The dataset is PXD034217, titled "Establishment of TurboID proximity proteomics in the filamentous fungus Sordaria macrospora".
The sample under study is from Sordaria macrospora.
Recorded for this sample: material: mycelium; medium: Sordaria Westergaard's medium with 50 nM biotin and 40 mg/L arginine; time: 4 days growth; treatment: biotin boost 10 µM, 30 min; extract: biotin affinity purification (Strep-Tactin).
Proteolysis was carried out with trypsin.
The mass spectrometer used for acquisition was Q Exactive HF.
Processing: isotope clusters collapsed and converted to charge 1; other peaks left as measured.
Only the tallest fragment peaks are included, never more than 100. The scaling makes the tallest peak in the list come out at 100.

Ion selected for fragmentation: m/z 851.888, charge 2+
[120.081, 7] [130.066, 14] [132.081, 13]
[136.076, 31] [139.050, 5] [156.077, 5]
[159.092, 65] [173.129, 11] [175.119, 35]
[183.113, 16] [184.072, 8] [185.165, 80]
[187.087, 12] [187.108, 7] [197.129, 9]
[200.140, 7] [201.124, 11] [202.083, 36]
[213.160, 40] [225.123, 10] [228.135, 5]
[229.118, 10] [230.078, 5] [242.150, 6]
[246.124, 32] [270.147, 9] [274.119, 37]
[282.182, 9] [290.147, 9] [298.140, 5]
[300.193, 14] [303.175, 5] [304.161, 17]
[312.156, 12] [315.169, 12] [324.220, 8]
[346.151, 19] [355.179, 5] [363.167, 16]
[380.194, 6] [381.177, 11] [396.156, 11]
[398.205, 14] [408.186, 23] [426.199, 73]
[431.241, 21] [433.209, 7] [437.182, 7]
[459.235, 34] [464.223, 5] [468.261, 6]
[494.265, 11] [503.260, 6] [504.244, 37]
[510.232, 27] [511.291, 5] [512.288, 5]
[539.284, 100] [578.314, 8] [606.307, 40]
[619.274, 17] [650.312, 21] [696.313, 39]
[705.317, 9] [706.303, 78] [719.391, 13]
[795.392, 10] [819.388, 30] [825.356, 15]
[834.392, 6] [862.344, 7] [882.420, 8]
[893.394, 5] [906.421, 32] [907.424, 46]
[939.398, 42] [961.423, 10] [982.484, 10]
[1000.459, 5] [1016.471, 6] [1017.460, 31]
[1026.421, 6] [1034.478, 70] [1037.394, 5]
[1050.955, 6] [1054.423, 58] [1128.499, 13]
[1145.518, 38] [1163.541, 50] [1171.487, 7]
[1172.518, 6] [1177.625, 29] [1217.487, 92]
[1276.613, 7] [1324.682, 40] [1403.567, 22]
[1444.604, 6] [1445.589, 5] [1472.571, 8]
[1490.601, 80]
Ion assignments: [(136.076, "immonium Y"), (159.092, "immonium W"), (175.119, "y1"), (185.165, "a2"), (213.160, "b2"), (282.182, "b3-H2O"), (290.147, "y2"), (300.193, "b3"), (437.182, "internal SWY"), (468.261, "b4-H2O"), (510.232, "y4"), (696.313, "y5"), (825.356, "y6"), (939.398, "y7"), (1037.394, "y8-NH3"), (1054.423, "y8"), (1217.487, "y9"), (1403.567, "y10"), (1490.601, "y11")]
Candidate: LVSWYDNEWGYS(+27.99)R, very likely, 90%
Modified residues: formylation on S12 | Molecular formula: C79H103N19O24 | Explained intensity: 32% | Protein: Glyceraldehyde-3-phosphate dehydrogenase (GPD, Q8WZN0) | Organism: Sordaria macrospora | Neutral mass: 1701.761 Da | Order taken from the database: L1-V2, G10-Y11